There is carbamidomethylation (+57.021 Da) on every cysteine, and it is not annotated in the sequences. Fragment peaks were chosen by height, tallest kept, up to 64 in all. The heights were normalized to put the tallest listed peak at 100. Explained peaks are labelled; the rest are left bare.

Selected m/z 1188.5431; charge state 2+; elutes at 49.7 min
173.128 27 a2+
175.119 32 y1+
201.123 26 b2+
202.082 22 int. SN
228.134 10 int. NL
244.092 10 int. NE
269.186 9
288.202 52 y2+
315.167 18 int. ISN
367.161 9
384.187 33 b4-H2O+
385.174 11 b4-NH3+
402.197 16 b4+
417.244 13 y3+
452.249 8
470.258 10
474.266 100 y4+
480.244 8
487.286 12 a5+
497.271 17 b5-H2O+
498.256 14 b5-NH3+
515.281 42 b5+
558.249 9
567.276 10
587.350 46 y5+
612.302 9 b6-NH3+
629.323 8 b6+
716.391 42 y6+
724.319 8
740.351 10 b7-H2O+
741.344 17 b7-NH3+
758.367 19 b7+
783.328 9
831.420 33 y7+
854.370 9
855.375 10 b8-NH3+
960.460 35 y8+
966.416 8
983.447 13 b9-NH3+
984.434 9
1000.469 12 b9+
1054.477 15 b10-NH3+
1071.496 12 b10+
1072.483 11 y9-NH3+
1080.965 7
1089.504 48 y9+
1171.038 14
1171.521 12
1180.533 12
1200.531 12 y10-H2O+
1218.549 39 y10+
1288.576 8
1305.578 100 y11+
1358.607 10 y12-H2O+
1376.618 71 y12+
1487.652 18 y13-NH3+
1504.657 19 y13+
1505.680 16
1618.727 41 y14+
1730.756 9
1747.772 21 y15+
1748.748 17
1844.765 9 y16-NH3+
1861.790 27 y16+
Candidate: SISNLNENQASEEEDELGELR
Probability correct: 99%
Chemical formula: C95H154N28O43; Monoisotopic mass: 2375.0725 Da; Precursor mass error: -0.3 ppm; Neutral mass: 2375.072 Da

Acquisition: Source organism: Homo sapiens. Ions fragmented via HCD.